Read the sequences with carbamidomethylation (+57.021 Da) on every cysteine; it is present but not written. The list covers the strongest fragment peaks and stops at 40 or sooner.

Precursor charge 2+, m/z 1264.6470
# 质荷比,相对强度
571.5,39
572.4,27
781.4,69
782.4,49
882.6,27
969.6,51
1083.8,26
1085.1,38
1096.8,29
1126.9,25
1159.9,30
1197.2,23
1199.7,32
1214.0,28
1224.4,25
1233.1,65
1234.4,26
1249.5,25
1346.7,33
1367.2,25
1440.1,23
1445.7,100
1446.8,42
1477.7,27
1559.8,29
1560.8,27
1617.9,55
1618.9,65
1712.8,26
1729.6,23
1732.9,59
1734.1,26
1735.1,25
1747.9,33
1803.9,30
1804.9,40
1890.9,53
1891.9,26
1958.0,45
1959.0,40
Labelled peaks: 571.5 y5, 781.4 y7, 882.6 y8, 969.6 y9, 1159.9 y22^2+, 1199.7 y11, 1346.7 y12, 1445.7 y13, 1446.8 y13 13C, 1559.8 b15, 1617.9 y15, 1732.9 y16, 1747.9 b17, 1803.9 y17, 1804.9 y17 13C, 1890.9 y18, 1891.9 y18 13C, 1958.0 b19, 1959.0 b19 13C
Possible identities:
1. PLVTVQSADGDVM(ox)TESTPLPDVLK, 99%
PTMs: oxidation on M13
Elemental formula: C109H182N26O40S
Calculated monoisotopic mass: 2527.2727 Da
Mass error: +2.7 ppm
Matched intensity: 56%
Backbone bonds with an ion: 12 of 23

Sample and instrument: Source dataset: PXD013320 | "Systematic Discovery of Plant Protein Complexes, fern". Sample species: Ceratopteris richardii. Sample conditions: run type: fraction series; material: frond extract; extract: native extract, size exclusion chromatography. The digest was prepared with trypsin. Note that the instrument was Orbitrap Fusion. Fragments were measured at unit resolution, so match them within 0.5 m/z.